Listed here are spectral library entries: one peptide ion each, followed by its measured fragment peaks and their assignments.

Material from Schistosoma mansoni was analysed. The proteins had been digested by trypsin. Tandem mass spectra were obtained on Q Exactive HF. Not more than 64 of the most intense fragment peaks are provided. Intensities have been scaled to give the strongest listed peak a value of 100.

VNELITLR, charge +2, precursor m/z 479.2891
69.05; 5%
69.07; 4%
72.08; 40% V immonium
74.06; 21% T immonium
84.04; 10% E-H2O immonium
84.08; 15%
86.06; 17%
86.10; 100% L/I immonium
96.04; 3%
102.05; 23% E immonium
110.07; 6%
113.07; 21%
120.08; 23%
129.10; 24%
130.09; 16%
136.08; 15%
139.12; 29%
141.07; 21%
147.11; 27%
157.13; 19%
159.08; 18%
175.12; 12% y_1
185.09; 3%
185.13; 23%
197.13; 3%
198.94; 5%
199.18; 5%
201.12; 11%
214.12; 6% b_2
215.14; 11%
219.15; 4%
232.14; 5%
233.16; 5%
242.11; 3%
243.13; 15%
247.14; 8%
261.16; 47%
270.11; 13%
288.12; 3%
292.17; 4%
310.18; 56%
329.68; 3%
360.23; 7%
372.19; 10%
389.25; 4% y_3
390.20; 9%
403.16; 3%
409.24; 17%
443.26; 2%
474.26; 5%
502.33; 15% y_4
530.26; 3%
554.28; 4%
556.31; 34%
561.30; 24%
615.42; 9% y_5
658.35; 88%
669.39; 24%
744.46; 15% y_6
771.44; 6%
780.43; 5%
798.44; 18%
858.50; 5% y_7
864.75; 3%
Confidence: confident

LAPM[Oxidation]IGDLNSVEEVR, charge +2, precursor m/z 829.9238
115.09; 2%
120.08; 5%
128.13; 3%
129.10; 4%
132.08; 3%
136.08; 14%
147.11; 3%
153.10; 3%
158.09; 4% y_1-NH3
169.13; 3%
171.11; 3%
174.68; 6%
175.12; 16% y_1
181.10; 6%
185.13; 3% b_2
187.14; 2%
199.11; 9%
217.10; 3%
217.98; 3%
234.14; 3%
242.15; 3%
245.09; 31%
272.17; 100%
294.18; 3%
297.56; 3%
299.14; 6%
300.87; 3%
303.39; 6%
331.73; 3%
358.18; 6% PM[Oxidation]I internal
393.04; 11%
428.70; 3%
460.28; 5%
491.23; 3%
522.24; 3%
530.23; 4% PM[Oxidation]IGD internal
832.41; 11% y_7
892.41; 7%
901.98; 5%
945.50; 15% y_8
957.46; 18%
1021.46; 7%
1025.51; 6%
1055.23; 5%
1060.53; 8% y_9
1117.54; 59% y_10
1134.55; 8%
1141.53; 5%
1230.63; 34% y_11
1236.60; 5%
1268.65; 10%
1332.65; 8%
1526.84; 6%
1553.88; 6%
1572.00; 44%
1572.25; 13%
Confidence: confident

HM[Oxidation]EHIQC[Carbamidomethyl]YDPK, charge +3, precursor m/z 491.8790
104.05; 4% M immonium
110.07; 39% H immonium
120.08; 3%
129.07; 3%
129.10; 41% y_1-H2O
130.09; 22% y_1-NH3
133.04; 7% C(cam) immonium
136.08; 25% Y immonium
145.95; 2%
147.11; 30% y_1
163.39; 2%
175.12; 8%
182.42; 2%
198.62; 14%
209.13; 3%
217.14; 8%
221.10; 4% b_2-CH4SO
226.15; 16% y_2-H2O
242.15; 2% IQ internal
244.17; 100% y_2
249.16; 2%
251.82; 2%
272.07; 10%
285.10; 6% b_2
289.09; 3% QC[Carbamidomethyl] internal
296.11; 7% C[Carbamidomethyl]Y-CO internal
324.10; 4% C[Carbamidomethyl]Y internal
332.13; 4%
338.11; 2%
350.14; 4% b_3-CH4SO
364.68; 4%
398.08; 2%
401.26; 3%
401.32; 5%
401.41; 5%
401.44; 4%
401.46; 3%
414.14; 4% b_3
415.18; 3%
439.13; 21% C[Carbamidomethyl]YD internal
442.14; 4%
459.21; 4%
487.20; 12% b_4-CH4SO
503.81; 3%
523.21; 5% a_4
549.18; 12%
551.20; 33% b_4
566.91; 4%
572.29; 13%
588.29; 4%
591.28; 4%
600.29; 14% b_5-CH4SO
636.29; 5% a_5
651.08; 3%
664.29; 18% b_5
728.34; 6% b_6-CH4SO
736.30; 11%
738.30; 5%
792.34; 14% b_6
793.33; 5%
851.38; 5%
869.40; 5%
917.88; 4%
1128.37; 5%
Confidence: confident